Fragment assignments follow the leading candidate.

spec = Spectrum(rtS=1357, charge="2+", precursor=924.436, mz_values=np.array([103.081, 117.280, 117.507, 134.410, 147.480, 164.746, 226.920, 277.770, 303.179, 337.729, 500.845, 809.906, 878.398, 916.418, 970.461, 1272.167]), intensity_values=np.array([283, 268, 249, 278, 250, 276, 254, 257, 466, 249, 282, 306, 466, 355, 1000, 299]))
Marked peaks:
  303.179 y2
  878.398 y7
  970.461 b9
Putative peptide: VRQGQGQSEPGEYEQR
Est. probability: 0.60

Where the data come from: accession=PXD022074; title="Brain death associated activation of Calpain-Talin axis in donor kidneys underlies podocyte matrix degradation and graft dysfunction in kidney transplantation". The sample was obtained from Homo sapiens. Conditions of this sample: run type: fraction series; material: kidney cortex biopsy, pooled; fraction: gel slice 07. Cleavage enzyme: trypsin. The measurements were made on Q Exactive HF.